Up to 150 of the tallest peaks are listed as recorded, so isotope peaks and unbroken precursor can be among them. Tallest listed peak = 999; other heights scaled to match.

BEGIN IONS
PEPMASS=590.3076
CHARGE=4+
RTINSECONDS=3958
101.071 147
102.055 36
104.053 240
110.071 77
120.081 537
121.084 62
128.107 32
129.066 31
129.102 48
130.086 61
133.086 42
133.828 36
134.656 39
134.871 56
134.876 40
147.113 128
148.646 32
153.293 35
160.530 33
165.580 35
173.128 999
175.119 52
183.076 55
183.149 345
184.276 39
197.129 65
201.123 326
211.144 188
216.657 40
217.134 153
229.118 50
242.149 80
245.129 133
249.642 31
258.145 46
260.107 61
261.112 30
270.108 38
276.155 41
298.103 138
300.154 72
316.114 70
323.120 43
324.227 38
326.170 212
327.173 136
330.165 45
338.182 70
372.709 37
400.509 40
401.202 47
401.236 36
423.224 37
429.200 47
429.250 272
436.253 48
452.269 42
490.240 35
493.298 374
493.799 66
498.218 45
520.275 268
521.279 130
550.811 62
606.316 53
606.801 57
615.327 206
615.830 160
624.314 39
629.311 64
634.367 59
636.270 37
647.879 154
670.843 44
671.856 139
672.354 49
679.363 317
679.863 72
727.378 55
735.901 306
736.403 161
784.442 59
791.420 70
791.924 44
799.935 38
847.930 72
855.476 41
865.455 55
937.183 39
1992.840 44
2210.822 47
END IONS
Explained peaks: 101.071 (immonium Q) | 102.055 (immonium E) | 104.053 (immonium M) | 129.102 (y1-H2O) | 130.086 (y1-NH3) | 147.113 (y1) | 173.128 (a2) | 201.123 (b2) | 229.118 (internal DL) | 242.149 (internal QL) | 260.107 (internal MQ) | 298.103 (internal EAD-H2O) | 300.154 (internal ADL) | 316.114 (internal EAD) | 330.165 (b3) | 401.202 (b4) | 401.236 (y7^2) | 429.200 (internal LEAD) | 493.298 (y9^2) | 493.799 (y9^2+i) | 498.218 (b5-H2O) | 550.811 (y10^2) | 615.327 (y11^2) | 615.830 (y11^2+i) | 629.311 (b6) | 670.843 (y12-NH3^2) | 679.363 (y12^2) | 679.863 (y12^2+i) | 735.901 (y13^2) | 736.403 (y13^2+i) | 784.442 (y7-NH3) | 791.420 (y14-NH3^2) | 791.924 (y14-NH3^2+i) | 799.935 (y14^2) | 855.476 (y8-NH3) | 865.455 (y15^2)
Peptide: SLEADLMQLQEDLAAAERARK (secure)
Modifications: none
Molecular formula: C98H168N30O35S
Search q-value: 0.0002
From protein: Myosin-11 (Myh11, O08638)
Measured neutral mass: 2357.201 Da
Stretches of unproven order: S1-L2, D5-L6, L13-A14, A15-R20

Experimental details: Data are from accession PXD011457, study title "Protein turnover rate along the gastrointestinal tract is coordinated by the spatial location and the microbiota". Species: Mus musculus. The sample: treatment: germ-free. The digesting enzyme was trypsin. Fragmentation was carried out by HCD.